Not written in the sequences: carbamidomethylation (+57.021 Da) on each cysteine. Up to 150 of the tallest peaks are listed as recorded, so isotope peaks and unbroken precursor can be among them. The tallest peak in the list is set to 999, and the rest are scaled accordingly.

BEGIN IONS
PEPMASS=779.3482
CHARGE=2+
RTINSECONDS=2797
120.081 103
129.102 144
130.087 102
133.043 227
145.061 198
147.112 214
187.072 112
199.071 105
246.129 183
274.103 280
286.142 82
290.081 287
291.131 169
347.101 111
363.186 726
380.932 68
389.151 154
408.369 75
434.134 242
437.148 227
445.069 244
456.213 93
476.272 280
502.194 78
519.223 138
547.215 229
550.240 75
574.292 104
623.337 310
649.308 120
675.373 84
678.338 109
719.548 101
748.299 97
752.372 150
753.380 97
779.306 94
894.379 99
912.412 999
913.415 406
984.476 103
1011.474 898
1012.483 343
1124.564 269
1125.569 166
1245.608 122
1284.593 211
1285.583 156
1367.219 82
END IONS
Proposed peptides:
* SGECLVCEFISEK - 99%
Modifications: only the fixed ones | Molecular formula: C65H104N16O24S2 | Precursor error: -2.1 ppm | Intensity explained: 76% | Backbone bonds with an ion: 10 of 12 | Species: Dictyostelium discoideum | Measured neutral mass: 1556.682 Da | Peptide ends: one end was not made by the enzyme
Peak annotations:
147.112  y1
363.186  y3
476.272  y4
623.337  y5
752.372  y6
912.412  y7
1011.474  y8
1124.564  y9
1284.593  y10
145.061  b2
274.103  b3
434.134  b4
547.215  b5
129.102  y1-H2O
130.087  y1-NH3
519.223  a5
187.072  int(GE)
290.081  int(EC)
347.101  int(GEC)
389.151  int(VCE)
437.148  int(CEF)
120.081  immonium F
133.043  immonium C(cam)
753.380  y6 isotope
913.415  y7 isotope
1012.483  y8 isotope
1125.569  y9 isotope

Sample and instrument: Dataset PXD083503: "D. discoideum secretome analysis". In terms of species, the sample is from Dictyostelium discoideum. The sample: material: culture supernatant (secretome); treatment: starvation; time: 6 h; medium: phosphate buffer-sorbitol with 100 µM CaCl2. The protein sample was treated with trypsin for digestion. Source instrument: Q Exactive.